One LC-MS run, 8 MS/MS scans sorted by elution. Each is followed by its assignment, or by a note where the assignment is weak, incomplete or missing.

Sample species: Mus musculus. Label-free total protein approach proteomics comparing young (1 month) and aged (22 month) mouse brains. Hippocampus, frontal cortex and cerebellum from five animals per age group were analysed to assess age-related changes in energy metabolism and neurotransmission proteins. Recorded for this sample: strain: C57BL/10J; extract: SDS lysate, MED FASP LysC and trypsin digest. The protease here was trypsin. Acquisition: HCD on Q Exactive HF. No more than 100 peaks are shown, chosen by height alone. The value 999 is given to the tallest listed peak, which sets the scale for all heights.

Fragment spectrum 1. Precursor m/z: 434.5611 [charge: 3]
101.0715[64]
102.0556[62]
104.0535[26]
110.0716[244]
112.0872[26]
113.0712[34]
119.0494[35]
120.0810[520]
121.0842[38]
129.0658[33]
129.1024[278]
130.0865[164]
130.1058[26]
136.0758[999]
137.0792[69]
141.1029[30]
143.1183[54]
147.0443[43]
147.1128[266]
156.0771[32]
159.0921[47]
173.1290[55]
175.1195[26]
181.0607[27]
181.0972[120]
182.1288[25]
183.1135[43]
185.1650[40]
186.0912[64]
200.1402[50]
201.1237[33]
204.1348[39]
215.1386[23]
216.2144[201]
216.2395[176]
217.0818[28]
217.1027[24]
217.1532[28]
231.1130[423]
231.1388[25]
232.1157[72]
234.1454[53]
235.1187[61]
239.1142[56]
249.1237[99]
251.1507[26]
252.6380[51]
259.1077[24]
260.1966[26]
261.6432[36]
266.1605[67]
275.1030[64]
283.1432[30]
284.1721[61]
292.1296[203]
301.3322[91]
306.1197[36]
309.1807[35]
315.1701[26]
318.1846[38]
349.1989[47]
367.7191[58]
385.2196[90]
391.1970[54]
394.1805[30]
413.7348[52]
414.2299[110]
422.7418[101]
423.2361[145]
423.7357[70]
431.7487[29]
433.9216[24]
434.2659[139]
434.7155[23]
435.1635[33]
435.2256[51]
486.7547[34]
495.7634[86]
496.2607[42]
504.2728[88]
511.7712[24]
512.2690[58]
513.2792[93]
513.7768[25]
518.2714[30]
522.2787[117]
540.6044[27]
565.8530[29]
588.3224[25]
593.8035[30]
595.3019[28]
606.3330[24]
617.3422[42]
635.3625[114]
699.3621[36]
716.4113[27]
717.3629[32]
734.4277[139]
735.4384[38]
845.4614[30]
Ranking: {"EFYQVLHTHK": "confident, 99%"}
Bond coverage: 8 of 9
Protein: Inositol polyphosphate-5-phosphatase A (Inpp5a, Q7TNC9)
Residues the ladder does not order: E1-F2
Ions assigned:
imm. Q: 101.0715
a1: 102.0556
imm. H: 110.0716
imm. F: 120.0810
imm. F M+1: 121.0842
y1-H2O: 129.1024
y1-NH3: 130.0865
y1-H2O M+1: 130.1058
imm. Y: 136.0758
imm. Y M+1: 137.0792
y1: 147.1128
int. HT: 239.1142
a2: 249.1237
int. LH: 251.1507
y4-H2O++: 252.6380
b2-H2O: 259.1077
y4++: 261.6432
y2-H2O: 266.1605
y2: 284.1721
int. YQ: 292.1296
y5-H2O++: 309.1807
y5++: 318.1846
y6++: 367.7191
y3: 385.2196
int. YQV: 391.1970
y7-H2O++: 422.7418
y7-NH3++: 423.2361
y7-NH3++ M+1: 423.7357
y7++: 431.7487
y4-H2O: 504.2728
y8++: 513.2792
y8++ M+1: 513.7768
y4: 522.2787
y5: 635.3625
y6: 734.4277
y7-NH3: 845.4614

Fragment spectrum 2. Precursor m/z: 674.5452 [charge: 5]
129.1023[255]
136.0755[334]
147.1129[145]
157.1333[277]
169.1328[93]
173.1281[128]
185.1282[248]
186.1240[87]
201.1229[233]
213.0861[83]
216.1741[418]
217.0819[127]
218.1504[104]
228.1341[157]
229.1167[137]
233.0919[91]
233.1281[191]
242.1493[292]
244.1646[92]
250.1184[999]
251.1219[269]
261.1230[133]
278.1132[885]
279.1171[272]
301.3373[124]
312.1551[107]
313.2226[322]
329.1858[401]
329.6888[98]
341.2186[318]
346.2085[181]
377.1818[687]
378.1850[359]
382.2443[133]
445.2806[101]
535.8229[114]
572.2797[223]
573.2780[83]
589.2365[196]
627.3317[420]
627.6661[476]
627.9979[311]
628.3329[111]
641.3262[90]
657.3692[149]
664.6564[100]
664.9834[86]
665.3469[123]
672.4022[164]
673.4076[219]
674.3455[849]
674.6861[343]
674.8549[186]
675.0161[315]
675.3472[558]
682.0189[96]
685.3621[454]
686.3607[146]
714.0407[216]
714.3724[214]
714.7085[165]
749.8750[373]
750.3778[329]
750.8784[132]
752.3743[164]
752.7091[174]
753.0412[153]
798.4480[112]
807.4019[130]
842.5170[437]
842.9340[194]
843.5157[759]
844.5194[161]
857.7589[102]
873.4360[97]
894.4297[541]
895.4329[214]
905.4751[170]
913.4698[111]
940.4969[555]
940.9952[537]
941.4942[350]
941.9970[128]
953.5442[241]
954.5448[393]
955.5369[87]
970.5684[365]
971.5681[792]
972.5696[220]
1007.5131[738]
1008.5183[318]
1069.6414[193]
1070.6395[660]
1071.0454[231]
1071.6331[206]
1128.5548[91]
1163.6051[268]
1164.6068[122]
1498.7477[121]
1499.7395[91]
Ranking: unknown

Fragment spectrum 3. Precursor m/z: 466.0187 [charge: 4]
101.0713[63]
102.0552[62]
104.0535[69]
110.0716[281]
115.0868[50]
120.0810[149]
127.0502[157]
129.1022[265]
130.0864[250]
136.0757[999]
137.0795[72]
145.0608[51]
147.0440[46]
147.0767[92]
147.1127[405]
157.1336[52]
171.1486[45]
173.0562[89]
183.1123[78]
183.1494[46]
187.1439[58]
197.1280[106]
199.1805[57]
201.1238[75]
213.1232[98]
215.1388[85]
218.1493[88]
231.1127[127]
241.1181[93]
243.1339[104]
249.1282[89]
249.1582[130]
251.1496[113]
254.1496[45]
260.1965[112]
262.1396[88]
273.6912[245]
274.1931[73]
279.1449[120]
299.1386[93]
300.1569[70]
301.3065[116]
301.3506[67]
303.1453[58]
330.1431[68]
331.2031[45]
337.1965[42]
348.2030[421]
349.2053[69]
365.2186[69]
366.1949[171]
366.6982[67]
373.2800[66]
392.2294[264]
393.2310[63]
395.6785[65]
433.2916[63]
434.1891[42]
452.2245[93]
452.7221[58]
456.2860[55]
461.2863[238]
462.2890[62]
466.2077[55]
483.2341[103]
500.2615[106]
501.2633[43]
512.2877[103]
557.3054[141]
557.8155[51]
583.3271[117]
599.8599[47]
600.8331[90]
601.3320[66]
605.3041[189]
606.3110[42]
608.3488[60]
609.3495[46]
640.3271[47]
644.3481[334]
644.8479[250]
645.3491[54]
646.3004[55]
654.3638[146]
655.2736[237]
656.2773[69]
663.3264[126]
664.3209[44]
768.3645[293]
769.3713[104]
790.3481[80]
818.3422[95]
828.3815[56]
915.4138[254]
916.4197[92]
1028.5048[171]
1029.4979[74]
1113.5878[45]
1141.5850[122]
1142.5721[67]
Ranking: {"PIHLISSSDRPGLDLLK": "confident, 99%"}
Bond coverage: 8 of 16
Protein: Intermembrane lipid transfer protein VPS13C (Vps13c, Q8BX70)
Residues the ladder does not order: P1-H3, S7-D9, R10-D14
Ions assigned:
imm. H: 110.0716
y1-H2O: 129.1022
y1-NH3: 130.0864
y1: 147.1127
a2: 183.1494
y3++: 187.1439
y2: 260.1965
b6++: 331.2031
b3: 348.2030
b3 M+1: 349.2053
y3: 373.2800
a4: 433.2916
y8++: 456.2860
b4: 461.2863
b4 M+1: 462.2890
y11++: 600.8331
y11++ M+1: 601.3320
y12++: 644.3481
y12++ M+1: 644.8479
y12++ M+2: 645.3491

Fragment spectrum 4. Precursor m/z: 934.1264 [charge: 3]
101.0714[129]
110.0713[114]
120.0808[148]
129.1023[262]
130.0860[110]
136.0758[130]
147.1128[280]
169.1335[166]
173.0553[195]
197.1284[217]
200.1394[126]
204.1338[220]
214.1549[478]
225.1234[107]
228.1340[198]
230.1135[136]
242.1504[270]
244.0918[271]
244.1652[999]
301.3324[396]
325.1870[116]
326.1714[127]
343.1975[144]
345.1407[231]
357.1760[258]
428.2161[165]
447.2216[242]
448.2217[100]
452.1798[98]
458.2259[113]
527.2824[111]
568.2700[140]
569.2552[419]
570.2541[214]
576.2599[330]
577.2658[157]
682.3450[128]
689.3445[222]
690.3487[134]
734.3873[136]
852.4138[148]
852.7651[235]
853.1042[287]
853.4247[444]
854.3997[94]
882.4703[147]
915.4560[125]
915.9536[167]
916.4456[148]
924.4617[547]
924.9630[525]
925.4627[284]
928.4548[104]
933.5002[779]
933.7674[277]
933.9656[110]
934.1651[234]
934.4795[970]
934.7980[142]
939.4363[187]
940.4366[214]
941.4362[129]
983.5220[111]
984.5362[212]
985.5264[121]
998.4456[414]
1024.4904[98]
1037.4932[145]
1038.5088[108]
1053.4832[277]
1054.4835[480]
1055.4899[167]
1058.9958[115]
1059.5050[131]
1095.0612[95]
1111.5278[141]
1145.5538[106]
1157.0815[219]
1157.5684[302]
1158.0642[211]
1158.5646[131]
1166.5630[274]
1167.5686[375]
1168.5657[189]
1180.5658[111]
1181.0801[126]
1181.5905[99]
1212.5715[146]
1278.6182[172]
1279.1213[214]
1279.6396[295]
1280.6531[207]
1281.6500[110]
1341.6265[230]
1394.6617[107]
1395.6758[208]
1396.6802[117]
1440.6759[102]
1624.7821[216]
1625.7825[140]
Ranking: {"DGAPVATNAFHSPRWGGIMVYNVDPK picked at isotope +1": "fairly confident, 90%"}
Bond coverage: 4 of 25
Protein: GPI-anchor transamidase component PIGS (Pigs, Q6PD26)
Residues the ladder does not order: D1-G2, P4-D24
Ions assigned:
imm. H: 110.0713
imm. F: 120.0808
y1-H2O: 129.1023
y1-NH3: 130.0860
imm. Y: 136.0758
y1: 147.1128
b2: 173.0553
int. GGI: 228.1340
b3: 244.0918
y2: 244.1652
int. GAPV: 325.1870
b12-NH3++: 576.2599
b17-H2O++: 852.4138
y23+++: 852.7651
y23+++ M+1: 853.1042
b20-NH3++: 1024.4904
b23-NH3++: 1212.5715
b24++: 1278.6182
b24++ M+1: 1279.1213

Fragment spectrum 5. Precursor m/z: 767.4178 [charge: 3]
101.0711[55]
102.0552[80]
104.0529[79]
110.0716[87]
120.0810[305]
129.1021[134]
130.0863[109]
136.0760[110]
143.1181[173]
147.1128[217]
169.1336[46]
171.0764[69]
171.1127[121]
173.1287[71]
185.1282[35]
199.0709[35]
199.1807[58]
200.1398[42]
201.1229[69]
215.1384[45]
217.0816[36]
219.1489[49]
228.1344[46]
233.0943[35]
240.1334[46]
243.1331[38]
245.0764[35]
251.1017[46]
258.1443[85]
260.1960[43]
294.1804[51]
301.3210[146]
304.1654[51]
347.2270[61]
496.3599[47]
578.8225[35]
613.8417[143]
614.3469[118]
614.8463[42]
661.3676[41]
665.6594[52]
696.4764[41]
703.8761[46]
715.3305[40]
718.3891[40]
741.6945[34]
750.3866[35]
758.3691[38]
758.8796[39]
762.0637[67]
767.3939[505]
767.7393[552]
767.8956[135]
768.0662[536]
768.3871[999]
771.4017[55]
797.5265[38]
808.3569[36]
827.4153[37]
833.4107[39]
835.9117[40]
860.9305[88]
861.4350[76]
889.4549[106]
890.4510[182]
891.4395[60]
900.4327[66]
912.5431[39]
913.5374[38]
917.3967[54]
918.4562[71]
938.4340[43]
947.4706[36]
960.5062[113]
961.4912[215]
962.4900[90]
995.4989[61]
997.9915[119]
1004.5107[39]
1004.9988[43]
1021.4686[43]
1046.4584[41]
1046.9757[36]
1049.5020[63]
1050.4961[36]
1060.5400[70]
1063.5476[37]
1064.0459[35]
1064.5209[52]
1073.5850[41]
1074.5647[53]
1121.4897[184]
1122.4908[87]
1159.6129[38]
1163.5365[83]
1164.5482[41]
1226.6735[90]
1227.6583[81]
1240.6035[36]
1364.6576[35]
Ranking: {"IRLISLTDENALAGN[Deamidated]EELTVK": "leaning, 65%", "IRLISLTDEN[Deamidated]ALAGNEELTVK": "doubtful, 30%"}
Protein: Endoplasmin (Hsp90b1, P08113)
Ions assigned, assuming the first:
imm. E: 102.0552
y1-H2O: 129.1021
y1-NH3: 130.0863
y1: 147.1128
y3: 347.2270
b4: 496.3599
b11++: 613.8417
b11++ M+1: 614.3469
b11++ M+2: 614.8463
b12-H2O++: 661.3676
b6: 696.4764
y6: 718.3891
b7: 797.5265
y7: 833.4107
y8: 890.4510
b8: 912.5431
y9: 961.4912
y9 M+1: 962.4900
y10: 1074.5647
b11: 1226.6735

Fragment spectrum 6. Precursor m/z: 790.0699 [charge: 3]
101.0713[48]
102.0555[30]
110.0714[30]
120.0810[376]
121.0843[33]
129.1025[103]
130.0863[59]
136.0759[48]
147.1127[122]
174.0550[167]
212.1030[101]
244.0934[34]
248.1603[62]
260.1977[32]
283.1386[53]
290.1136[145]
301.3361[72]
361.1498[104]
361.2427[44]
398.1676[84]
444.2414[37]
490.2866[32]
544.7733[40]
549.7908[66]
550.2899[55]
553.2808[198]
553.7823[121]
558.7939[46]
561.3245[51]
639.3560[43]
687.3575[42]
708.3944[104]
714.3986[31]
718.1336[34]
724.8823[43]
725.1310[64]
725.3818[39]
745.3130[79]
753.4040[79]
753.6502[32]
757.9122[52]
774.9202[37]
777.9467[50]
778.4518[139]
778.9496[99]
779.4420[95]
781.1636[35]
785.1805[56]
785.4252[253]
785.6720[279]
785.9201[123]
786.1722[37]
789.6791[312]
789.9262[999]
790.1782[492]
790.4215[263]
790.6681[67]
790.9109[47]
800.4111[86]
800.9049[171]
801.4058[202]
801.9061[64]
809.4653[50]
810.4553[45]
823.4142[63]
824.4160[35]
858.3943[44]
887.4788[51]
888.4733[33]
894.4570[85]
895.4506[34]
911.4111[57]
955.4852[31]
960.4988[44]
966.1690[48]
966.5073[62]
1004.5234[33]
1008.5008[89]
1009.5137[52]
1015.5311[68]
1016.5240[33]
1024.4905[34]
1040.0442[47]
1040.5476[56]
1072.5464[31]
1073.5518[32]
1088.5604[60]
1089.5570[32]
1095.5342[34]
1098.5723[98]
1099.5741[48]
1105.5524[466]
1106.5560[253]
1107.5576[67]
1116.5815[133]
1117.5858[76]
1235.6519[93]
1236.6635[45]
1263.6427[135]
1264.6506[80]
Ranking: {"AW[Dioxidation]AVARLSQTFPNADFAEITK": "fairly confident, 90%"}
Bond coverage: 16 of 20
Protein: Albumin (Alb, P07724)
Residues the ladder does not order: A1-W2, V4-R6, L7-S8
Ions assigned:
imm. Q: 101.0713
imm. E: 102.0555
imm. F: 120.0810
imm. F M+1: 121.0843
y1-H2O: 129.1025
y1-NH3: 130.0863
y1: 147.1127
int. PN: 212.1030
y2: 248.1603
int. PNA: 283.1386
b2: 290.1136
b3: 361.1498
y3: 361.2427
int. PNAD: 398.1676
b8++: 444.2414
y4: 490.2866
b10-H2O++: 549.7908
b10-H2O++ M+1: 550.2899
y10++: 553.2808
y10++ M+1: 553.7823
b10++: 558.7939
y5: 561.3245
b6: 687.3575
y6: 708.3944
y7: 823.4142
y7 M+1: 824.4160
b8: 887.4788
y8: 894.4570
y9: 1008.5008
b9: 1015.5311
y19++: 1040.0442
y19++ M+1: 1040.5476
b10-H2O: 1098.5723
b10-H2O M+1: 1099.5741
y10: 1105.5524
y10 M+1: 1106.5560
y10 M+2: 1107.5576
b10: 1116.5815
b10 M+1: 1117.5858
a11: 1235.6519
a11 M+1: 1236.6635
b11: 1263.6427
b11 M+1: 1264.6506

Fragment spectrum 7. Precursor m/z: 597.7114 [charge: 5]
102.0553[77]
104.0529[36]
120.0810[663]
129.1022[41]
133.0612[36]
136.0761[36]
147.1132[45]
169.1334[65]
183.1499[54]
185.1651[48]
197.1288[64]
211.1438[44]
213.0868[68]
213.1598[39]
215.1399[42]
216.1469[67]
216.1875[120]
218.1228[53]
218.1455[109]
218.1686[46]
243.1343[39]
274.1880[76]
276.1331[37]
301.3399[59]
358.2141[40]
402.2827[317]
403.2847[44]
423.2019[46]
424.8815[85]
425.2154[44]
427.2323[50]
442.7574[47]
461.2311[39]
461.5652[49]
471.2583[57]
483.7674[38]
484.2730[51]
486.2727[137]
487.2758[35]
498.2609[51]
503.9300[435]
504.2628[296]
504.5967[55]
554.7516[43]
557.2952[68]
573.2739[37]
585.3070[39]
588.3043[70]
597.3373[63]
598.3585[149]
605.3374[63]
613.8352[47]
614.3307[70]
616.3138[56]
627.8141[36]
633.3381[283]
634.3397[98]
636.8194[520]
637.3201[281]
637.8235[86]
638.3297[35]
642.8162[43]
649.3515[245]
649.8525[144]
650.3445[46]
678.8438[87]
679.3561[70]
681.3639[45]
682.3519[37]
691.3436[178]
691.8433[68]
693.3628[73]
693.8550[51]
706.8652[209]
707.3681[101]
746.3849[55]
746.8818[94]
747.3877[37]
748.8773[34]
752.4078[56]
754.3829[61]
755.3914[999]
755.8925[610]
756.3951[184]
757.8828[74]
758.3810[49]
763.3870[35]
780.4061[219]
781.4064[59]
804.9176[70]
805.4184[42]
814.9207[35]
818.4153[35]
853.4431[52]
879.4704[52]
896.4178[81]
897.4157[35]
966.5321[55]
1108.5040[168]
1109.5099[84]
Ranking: {"GPARSGVEVLFNELEIPVEEHSFGRSK picked at isotope +1": "confident, 99%"}
Bond coverage: 13 of 26
Protein: Unconventional myosin-Ib (Myo1b, P46735)
Residues the ladder does not order: G1-E8, V18-E20, S22-S26
Ions assigned:
imm. E: 102.0553
imm. F: 120.0810
y1-H2O: 129.1022
y1: 147.1132
y11+++: 424.8815
y11+++ M+1: 425.2154
b9++: 427.2323
b10++: 483.7674
b10++ M+1: 484.2730
b11++: 557.2952
y10++: 588.3043
b12++: 614.3307
y11-H2O++: 627.8141
y11++: 636.8194
y11++ M+1: 637.3201
y11++ M+2: 637.8235
y11++ M+3: 638.3297
b13++: 678.8438
y6: 681.3639
y12++: 693.3628
y13-H2O++: 748.8773
b8: 754.3829
b8 M+1: 755.3914
b8 M+2: 756.3951
y13++: 757.8828
y13++ M+1: 758.3810
y7: 818.4153
b9: 853.4431
b10: 966.5321

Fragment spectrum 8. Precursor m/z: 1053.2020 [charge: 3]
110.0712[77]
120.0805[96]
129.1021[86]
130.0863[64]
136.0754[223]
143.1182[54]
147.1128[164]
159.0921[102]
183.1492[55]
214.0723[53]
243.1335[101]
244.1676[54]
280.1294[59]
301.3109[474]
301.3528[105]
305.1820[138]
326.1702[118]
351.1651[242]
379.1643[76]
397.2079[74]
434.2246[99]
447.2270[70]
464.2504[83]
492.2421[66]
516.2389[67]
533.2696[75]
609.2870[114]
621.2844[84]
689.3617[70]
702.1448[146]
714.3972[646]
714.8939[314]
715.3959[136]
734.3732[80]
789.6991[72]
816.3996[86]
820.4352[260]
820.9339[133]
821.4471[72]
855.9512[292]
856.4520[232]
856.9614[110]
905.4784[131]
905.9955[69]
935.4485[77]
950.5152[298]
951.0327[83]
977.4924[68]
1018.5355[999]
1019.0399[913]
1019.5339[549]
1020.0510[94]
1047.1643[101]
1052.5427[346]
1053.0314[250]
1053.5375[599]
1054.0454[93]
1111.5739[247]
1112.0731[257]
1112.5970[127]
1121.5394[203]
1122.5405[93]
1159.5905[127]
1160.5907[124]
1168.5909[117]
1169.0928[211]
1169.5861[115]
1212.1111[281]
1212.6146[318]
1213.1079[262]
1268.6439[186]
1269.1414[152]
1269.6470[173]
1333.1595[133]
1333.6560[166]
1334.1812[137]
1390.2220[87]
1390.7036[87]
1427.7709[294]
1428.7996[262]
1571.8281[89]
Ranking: {"ASGYLELSNWPEVAPDPSVRNVEVIESAK picked at isotope +1": "confident, 99%"}
Bond coverage: 14 of 28
Protein: AP-3 complex subunit beta-1 (Ap3b1, Q9Z1T1)
Residues the ladder does not order: A1-Y4, P11-E12, P15-D16, P17-I25, S27-A28
Ions assigned:
y1-H2O: 129.1021
y1-NH3: 130.0863
imm. Y: 136.0754
y1: 147.1128
imm. W: 159.0921
int. LE: 243.1335
y3: 305.1820
int. PEV: 326.1702
a4: 351.1651
b4: 379.1643
int. PEVA: 397.2079
y4: 434.2246
a5: 464.2504
b5: 492.2421
int. PEVAPD: 609.2870
b6: 621.2844
y13++: 714.3972
y13++ M+1: 714.8939
y13++ M+2: 715.3959
b7: 734.3732
y15++: 820.4352
y15++ M+1: 820.9339
y16++: 855.9512
y16++ M+1: 856.4520
y16++ M+2: 856.9614
y17++: 905.4784
b9: 935.4485
y19++: 1018.5355
y19++ M+1: 1019.0399
y19++ M+2: 1019.5339
y20++: 1111.5739
y20++ M+1: 1112.0731
b10: 1121.5394
b10 M+1: 1122.5405
y21-H2O++: 1159.5905
y21++: 1168.5909
y21++ M+1: 1169.0928
y21++ M+2: 1169.5861
y22++: 1212.1111
y22++ M+1: 1212.6146
y22++ M+2: 1213.1079
y23++: 1268.6439
y23++ M+1: 1269.1414
y23++ M+2: 1269.6470
y24++: 1333.1595
y24++ M+1: 1333.6560
y13: 1427.7709